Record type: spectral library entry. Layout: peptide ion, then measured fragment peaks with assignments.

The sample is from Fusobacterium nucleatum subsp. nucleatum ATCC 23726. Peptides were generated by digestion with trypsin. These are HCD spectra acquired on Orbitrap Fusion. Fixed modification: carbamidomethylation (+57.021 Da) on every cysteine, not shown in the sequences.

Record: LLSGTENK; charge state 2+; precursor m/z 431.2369
748.385 [11] "y7"
700.375 [8]
645.286 [6]
635.301 [54] "y6"
618.279 [6] "y6-NH3"
617.290 [9] "y6-H2O"
573.289 [22]
548.269 [11] "y5"
514.274 [9]
491.247 [9] "y4"
476.236 [9]
427.184 [7]
390.199 [9] "y3"
375.152 [7] "SGTE internal"
372.189 [16] "y3-H2O"
358.209 [22]
357.142 [17]
356.146 [16]
355.162 [7]
347.193 [8]
341.183 [6]
337.152 [6]
329.183 [13]
318.178 [9]
287.148 [13]
270.109 [7]
267.109 [9]
261.156 [57] "y2"
246.109 [14] "SGT internal"
244.130 [18] "y2-NH3"
243.146 [7] "y2-H2O"
231.098 [8]
228.098 [16] "SGT-H2O internal"
227.176 [17] "b2"
227.103 [14]
226.119 [21]
225.099 [11]
223.108 [42]
219.150 [14]
218.150 [14]
213.087 [11]
212.103 [9]
209.093 [11]
204.135 [6]
201.124 [6]
200.103 [10]
199.181 [100] "a2"
199.108 [10]
191.118 [12]
189.070 [16]
178.087 [8]
175.119 [8]
173.452 [8]
161.075 [27]
147.113 [27] "y1"
136.076 [40]
130.086 [16] "y1-NH3"
129.102 [69] "y1-H2O"
129.066 [7]
120.081 [99]
113.071 [46]
110.071 [20]
102.055 [6] "imm E"
101.071 [7]
How sure: 99%

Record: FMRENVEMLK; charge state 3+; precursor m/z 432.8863
975.474 [4]
890.385 [6]
759.345 [18]
749.375 [4]
731.362 [6]
719.404 [8]
678.302 [13] "b5"
651.371 [12]
650.307 [6] "a5"
632.372 [10]
632.303 [6]
630.304 [5]
628.306 [5]
625.276 [7]
602.308 [4]
533.218 [7]
531.235 [6] "MREN internal"
520.285 [6] "y4"
519.289 [15]
510.249 [8]
502.268 [5] "y4-H2O"
463.213 [6]
439.212 [10]
435.218 [6] "b3"
423.225 [4]
420.221 [17]
392.182 [11]
368.176 [5]
359.266 [6]
340.144 [36]
322.134 [11]
293.114 [18]
271.123 [4]
269.107 [10]
265.119 [8]
260.197 [24] "y2"
258.145 [5]
251.122 [5] "a2"
251.103 [5]
244.166 [95]
242.187 [4] "y2-H2O"
237.135 [10]
233.096 [6]
229.119 [5]
226.155 [19]
217.137 [6]
217.097 [5]
209.140 [11]
209.129 [5]
207.113 [7]
203.118 [13]
200.140 [41]
185.165 [5]
183.113 [14]
177.112 [5]
155.118 [17]
147.113 [60] "y1"
141.102 [14]
136.076 [20]
133.086 [16]
130.087 [34] "y1-NH3"
129.102 [55] "y1-H2O"
127.087 [5]
120.081 [100] "imm F"
How sure: 99%

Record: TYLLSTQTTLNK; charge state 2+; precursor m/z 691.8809
1118.644 [10] "y10"
1005.559 [14] "y9"
996.597 [12]
994.498 [6]
925.560 [9]
892.476 [22] "y8"
881.414 [7]
874.466 [2] "y8-H2O"
826.491 [8]
810.375 [3]
805.444 [7] "y7"
727.417 [5]
704.396 [3] "y6"
687.370 [3] "y6-NH3"
682.318 [2]
614.316 [5]
596.306 [4]
576.336 [9] "y5"
514.301 [2]
501.232 [5]
483.221 [5]
475.289 [7] "y4"
448.216 [3]
433.209 [8]
405.214 [7]
378.203 [15] "b3"
374.241 [6] "y3"
333.188 [9]
331.163 [2] "TQT internal"
320.125 [20]
313.152 [2] "TQT-H2O internal"
290.117 [3]
288.204 [2]
277.155 [3] "YL internal"
276.135 [6]
272.107 [5]
265.119 [64] "b2"
262.140 [2]
261.156 [12] "y2"
260.197 [6]
249.160 [4] "YL-CO internal"
244.130 [3] "y2-NH3"
237.124 [100] "a2"
230.114 [5] "TQ internal"
228.135 [5] "LN internal"
227.176 [4] "LL internal"
226.119 [4]
212.103 [3] "TQ-H2O internal"
205.097 [2]
201.124 [6] "LS internal"
200.140 [13] "LN-CO internal"
199.181 [9] "LL-CO internal"
193.097 [3]
192.102 [4]
185.165 [2]
183.113 [3] "LS-H2O internal"
175.119 [3]
173.457 [3]
173.128 [3] "LS-CO internal"
147.113 [10] "y1"
136.076 [12] "imm Y"
130.086 [4] "y1-NH3"
129.102 [14] "y1-H2O"
120.081 [9]
How sure: 99%